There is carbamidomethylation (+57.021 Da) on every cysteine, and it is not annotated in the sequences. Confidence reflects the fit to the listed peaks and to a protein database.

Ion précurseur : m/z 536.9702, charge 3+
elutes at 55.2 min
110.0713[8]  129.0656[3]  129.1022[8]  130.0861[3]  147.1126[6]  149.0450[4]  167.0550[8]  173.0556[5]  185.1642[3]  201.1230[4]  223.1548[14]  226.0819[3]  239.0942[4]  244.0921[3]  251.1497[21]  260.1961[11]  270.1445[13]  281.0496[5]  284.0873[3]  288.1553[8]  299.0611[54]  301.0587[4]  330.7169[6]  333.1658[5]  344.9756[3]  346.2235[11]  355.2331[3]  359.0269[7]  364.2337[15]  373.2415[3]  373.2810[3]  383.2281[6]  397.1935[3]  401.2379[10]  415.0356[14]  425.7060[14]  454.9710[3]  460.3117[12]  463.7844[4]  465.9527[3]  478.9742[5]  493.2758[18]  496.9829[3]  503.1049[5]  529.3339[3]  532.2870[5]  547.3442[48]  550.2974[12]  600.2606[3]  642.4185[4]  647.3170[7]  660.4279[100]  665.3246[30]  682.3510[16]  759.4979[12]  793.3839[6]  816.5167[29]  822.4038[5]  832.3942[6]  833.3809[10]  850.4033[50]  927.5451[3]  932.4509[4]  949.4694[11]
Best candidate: HILEGDQGVISSLLK [0.99]
Precursor error: +0.3 ppm; Explained intensity: 77%; Protein: Putative RNA-binding protein 15B (RBM15B, Q8NDT2); Protein positions: 738-752; Taxon: Homo sapiens
Fragment assignments: 147.1126 (y1) | 260.1961 (y2) | 373.2810 (y3) | 460.3117 (y4) | 547.3442 (y5) | 660.4279 (y6) | 330.7169 (y6^2) | 759.4979 (y7) | 816.5167 (y8) | 251.1497 (b2) | 364.2337 (b3) | 493.2758 (b4) | 550.2974 (b5) | 665.3246 (b6) | 333.1658 (b6^2) | 793.3839 (b7) | 397.1935 (b7^2) | 850.4033 (b8) | 425.7060 (b8^2) | 949.4694 (b9) | 129.1022 (y1-H2O) | 130.0861 (y1-NH3) | 529.3339 (y5-H2O) | 642.4185 (y6-H2O) | 927.5451 (y9-NH3) | 463.7844 (y9-H2O^2) | 346.2235 (b3-H2O) | 532.2870 (b5-H2O) | 647.3170 (b6-H2O) | 832.3942 (b8-H2O) | 833.3809 (b8-NH3) | 932.4509 (b9-NH3) | 223.1548 (a2) | 822.4038 (a8) | 173.0556 (internal GD) | 201.1230 (internal IS) | 244.0921 (internal DQ) | 270.1445 (internal ISS-H2O) | 288.1553 (internal ISS) | 401.2379 (internal ISSL) | 110.0713 (imm(H))

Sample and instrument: The material is from Homo sapiens. Fragmentation method: HCD.